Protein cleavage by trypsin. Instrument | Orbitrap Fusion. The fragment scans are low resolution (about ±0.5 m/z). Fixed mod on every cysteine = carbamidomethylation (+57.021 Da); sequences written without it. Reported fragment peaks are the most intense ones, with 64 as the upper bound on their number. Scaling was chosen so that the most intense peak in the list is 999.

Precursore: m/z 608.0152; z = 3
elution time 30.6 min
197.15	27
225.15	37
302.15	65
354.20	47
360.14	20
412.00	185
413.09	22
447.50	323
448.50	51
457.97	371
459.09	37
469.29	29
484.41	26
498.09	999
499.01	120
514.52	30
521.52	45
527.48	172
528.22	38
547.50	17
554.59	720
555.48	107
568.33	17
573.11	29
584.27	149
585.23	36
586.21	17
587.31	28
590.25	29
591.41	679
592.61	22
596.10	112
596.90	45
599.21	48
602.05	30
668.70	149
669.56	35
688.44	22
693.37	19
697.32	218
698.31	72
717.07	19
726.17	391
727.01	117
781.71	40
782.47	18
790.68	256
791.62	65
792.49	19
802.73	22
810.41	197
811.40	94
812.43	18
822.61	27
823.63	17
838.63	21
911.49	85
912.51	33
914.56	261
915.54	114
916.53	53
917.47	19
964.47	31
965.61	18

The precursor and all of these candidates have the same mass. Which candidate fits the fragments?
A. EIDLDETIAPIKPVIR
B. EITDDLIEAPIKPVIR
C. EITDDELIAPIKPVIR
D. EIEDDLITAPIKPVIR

Best fit: D

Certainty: confident, 99%
Interpreted peaks: b2-H2O 225.15; b3-H2O 354.20; y7^2 412.00; y8^2 447.50; b4-H2O 469.29; y4 484.41; y9^2 498.09; y14^3 527.48; y10^2 554.59; b5-H2O 584.27; b5-H2O M+1 585.23; y12^2 668.70; b6-H2O 697.32; b6-H2O M+1 698.31; y13^2 726.17; y14^2 790.68; b7-H2O 810.41; b7-H2O M+1 811.40; y7 822.61; y7 M+1 823.63; b8-H2O 911.49; b8-H2O M+1 912.51